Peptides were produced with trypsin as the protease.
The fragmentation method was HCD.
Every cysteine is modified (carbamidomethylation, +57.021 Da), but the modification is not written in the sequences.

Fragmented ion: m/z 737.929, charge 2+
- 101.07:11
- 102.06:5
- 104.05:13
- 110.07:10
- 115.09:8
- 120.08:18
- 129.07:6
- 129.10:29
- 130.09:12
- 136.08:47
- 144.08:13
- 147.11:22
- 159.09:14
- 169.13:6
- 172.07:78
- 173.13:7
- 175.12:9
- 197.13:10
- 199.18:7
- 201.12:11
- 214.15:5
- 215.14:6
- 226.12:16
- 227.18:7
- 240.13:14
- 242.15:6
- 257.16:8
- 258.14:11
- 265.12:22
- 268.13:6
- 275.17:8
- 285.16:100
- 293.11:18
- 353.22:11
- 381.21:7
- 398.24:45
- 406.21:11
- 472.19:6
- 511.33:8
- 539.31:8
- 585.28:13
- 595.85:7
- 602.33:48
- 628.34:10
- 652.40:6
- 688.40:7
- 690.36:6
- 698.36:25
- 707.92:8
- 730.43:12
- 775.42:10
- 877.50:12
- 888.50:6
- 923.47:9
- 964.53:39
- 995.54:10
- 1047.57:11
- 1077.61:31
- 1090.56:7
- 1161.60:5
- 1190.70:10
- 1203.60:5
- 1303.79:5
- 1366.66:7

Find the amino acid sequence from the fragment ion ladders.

The precursor appears at m/z 737.929 with charge 2+; its neutral mass is 1473.843 Da.

The y-ion series, read from the C-terminus, with a start of 19.018 (water plus a proton):
y1 147.11: +128.09 = K
y2 275.17: +128.06 = Q
y3 406.21: +131.04 = M
y5 602.33: +196.12 = perhaps P + V (order unknown)
y6 730.43: +128.10 = K
y7 877.50: +147.07 = F
y8 964.53: +87.03 = S
y9 1077.61: +113.08 = L/I
y10 1190.70: +113.09 = L/I
y11 1303.79: +113.09 = L/I
Gap from the last y ion to MH+: 171.06 = perhaps G + N (order unknown)

With a proton (1.007) as the starting point, the b ladder from the N-terminus reads:
b ion 172.07: +171.06 = perhaps G + N (order unknown)
b ion 285.16: +113.09 = L/I
b ion 398.24: +113.08 = L/I
b ion 511.33: +113.09 = L/I

Together the steps give (171.06 Da)LLLSFK(196.12 Da)MQK, with each open stretch written as its mass. Any L could be I.

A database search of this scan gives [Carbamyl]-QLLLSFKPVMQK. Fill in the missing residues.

The gap of 171.06 is [Carbamyl]-Q, calculated 171.064.
The gap of 196.12 is PV, calculated 196.121.
Total: 1473.838 Da calculated, 1473.843 Da from the precursor.

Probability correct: 99%
Peaks accounted for: 147.11 is y1; 275.17 is y2; 406.21 is y3; 602.33 is y5; 730.43 is y6; 877.50 is y7; 964.53 is y8; 1077.61 is y9; 539.31 is y9^2; 1190.70 is y10; 595.85 is y10^2; 1303.79 is y11; 652.40 is y11^2; 172.07 is b1; 285.16 is b2; 398.24 is b3; 511.33 is b4; 129.10 is y1-18; 130.09 is y1-17; 258.14 is y2-17; 268.13 is b2-17; 381.21 is b3-17; 144.08 is a1; 257.16 is a2; 169.13 is internal PV-28; 173.13 is internal LS-28; 197.13 is internal PV; 199.18 is internal LL-28; 201.12 is internal LS; 227.18 is internal LL; 101.07 is imm. Q; 104.05 is imm. M; 120.08 is imm. F